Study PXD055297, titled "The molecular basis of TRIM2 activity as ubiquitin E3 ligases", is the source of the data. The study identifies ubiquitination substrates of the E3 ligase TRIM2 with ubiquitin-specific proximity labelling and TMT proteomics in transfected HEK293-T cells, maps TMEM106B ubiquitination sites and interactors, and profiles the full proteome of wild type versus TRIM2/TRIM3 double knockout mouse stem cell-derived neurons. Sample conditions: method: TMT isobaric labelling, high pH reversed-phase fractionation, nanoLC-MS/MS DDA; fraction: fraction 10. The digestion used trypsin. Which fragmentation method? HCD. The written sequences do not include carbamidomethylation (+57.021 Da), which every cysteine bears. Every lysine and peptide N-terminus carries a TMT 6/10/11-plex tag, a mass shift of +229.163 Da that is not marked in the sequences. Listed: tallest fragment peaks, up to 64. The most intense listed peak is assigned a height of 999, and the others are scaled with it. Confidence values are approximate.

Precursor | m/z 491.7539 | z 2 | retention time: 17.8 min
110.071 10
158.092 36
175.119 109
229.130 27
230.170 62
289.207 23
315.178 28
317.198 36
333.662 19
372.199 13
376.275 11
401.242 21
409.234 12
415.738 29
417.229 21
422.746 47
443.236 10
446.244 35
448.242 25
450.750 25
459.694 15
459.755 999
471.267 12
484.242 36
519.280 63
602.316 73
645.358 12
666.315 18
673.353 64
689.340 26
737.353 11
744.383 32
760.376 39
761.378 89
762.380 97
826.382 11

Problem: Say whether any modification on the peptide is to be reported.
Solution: Yes; oxidation on M4.

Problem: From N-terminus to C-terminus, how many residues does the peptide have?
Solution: Number of residues: 7.

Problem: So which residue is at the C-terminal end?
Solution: That is arginine (R).

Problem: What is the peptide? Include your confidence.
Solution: SMAM(ox)AAR
Match probability: 0.95
Other possibilities: n/a

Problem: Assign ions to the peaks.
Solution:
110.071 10 ?
158.092 36 y1-NH3
175.119 109 y1
229.130 27 y2-NH3
230.170 62 cleaved tag
289.207 23 a1
315.178 28 ?
317.198 36 b1
333.662 19 ?
372.199 13 ?
376.275 11 ?
401.242 21 ?
409.234 12 ?
415.738 29 ?
417.229 21 ?
422.746 47 ?
443.236 10 ?
446.244 35 ?
448.242 25 b2
450.750 25 ?
459.694 15 ?
459.755 999 prec-CH4SO++
471.267 12 y5-CH4SO
484.242 36 ?
519.280 63 b3
602.316 73 b4-CH4SO
645.358 12 ?
666.315 18 b4
673.353 64 b5-CH4SO
689.340 26 ?
737.353 11 b5
744.383 32 ?
760.376 39 ?
761.378 89 ?
762.380 97 ?
826.382 11 ?

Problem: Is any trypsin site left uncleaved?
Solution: No.

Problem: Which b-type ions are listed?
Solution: b1, b2, b3, b4 and b5.